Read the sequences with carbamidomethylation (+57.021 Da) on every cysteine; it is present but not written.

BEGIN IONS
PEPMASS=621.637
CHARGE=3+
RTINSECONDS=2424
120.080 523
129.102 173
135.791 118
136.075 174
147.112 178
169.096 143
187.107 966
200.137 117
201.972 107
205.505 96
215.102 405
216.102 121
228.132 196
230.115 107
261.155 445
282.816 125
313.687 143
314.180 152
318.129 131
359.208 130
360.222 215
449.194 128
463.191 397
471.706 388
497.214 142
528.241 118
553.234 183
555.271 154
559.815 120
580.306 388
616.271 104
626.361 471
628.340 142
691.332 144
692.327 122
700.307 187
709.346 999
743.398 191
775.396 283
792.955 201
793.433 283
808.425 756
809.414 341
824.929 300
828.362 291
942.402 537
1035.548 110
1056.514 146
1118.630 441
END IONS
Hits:
1. TQHGEFQNLVEGYVNK [firm]
Formula: C82H123N23O27
Theoretical neutral mass: 1861.8959 Da
Intensity explained: 53%
Cleavages seen: 11 of 15
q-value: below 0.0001
From protein: PH domain-containing protein (pkhm-2, A0A8S4QCL7)
Residues: 18-33
Taxon: Caenorhabditis elegans
Measured neutral mass: 1861.889 Da
Fragment annotation:
- 709.35: y6
- 808.43: y7
- 942.40: b8
- 120.08: immonium F
- 261.16: y2
- 463.19: b8-NH3^2
- 471.71: b8^2
- 580.31: y5
- 828.36: b7
- 360.22: y3
- 228.13: NL internal
- 700.31: b6
- 553.23: b5
- 147.11: y1
- 136.08: immonium Y
- 129.10: y1-H2O
- 691.33: y6-H2O
- 692.33: y6-NH3
- 528.24: b9^2
- 200.14: NL-CO internal
- 1035.55: y9
- 230.12: b2

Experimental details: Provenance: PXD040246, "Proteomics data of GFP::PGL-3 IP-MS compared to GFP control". Sample organism: Caenorhabditis elegans. Experimental condition: material: embryos; treatment: heat stress (26 °C); extract: GFP-Trap immunoprecipitation. The protein sample was treated with trypsin for digestion. Instrument: Orbitrap Exploris 480 (fragmentation by HCD).